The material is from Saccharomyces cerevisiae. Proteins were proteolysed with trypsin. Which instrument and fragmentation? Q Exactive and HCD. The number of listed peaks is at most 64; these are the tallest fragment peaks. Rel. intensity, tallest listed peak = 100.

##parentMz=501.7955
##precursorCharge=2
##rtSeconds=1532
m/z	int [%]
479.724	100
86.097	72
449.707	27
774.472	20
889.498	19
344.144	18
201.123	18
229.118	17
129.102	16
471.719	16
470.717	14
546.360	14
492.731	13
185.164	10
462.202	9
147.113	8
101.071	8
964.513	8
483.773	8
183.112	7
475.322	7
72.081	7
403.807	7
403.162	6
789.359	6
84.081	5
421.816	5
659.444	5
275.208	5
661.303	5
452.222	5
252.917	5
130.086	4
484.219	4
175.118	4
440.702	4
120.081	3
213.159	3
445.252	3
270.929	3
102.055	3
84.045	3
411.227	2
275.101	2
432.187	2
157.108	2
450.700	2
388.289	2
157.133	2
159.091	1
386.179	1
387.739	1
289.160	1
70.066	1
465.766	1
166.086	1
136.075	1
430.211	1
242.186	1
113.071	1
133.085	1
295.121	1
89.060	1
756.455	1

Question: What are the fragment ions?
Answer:
147.113	y1
275.208	y2
388.289	y3
475.322	y4
546.360	y5
659.444	y6
774.472	y7
387.739	y7^2+
889.498	y8
445.252	y8^2+
229.118	b2
344.144	b3
129.102	y1-H2O
130.086	y1-NH3
756.455	y7-H2O
201.123	a2
84.081	imm K-NH3
86.097	imm L/I

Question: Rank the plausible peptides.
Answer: LDDLASLKK (0.99)

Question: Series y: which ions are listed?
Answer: y1, y2, y3, y4, y5, y6, y7 and y8.

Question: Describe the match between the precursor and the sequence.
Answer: The m/z should be 501.7951 in theory, so the error is +0.7 ppm.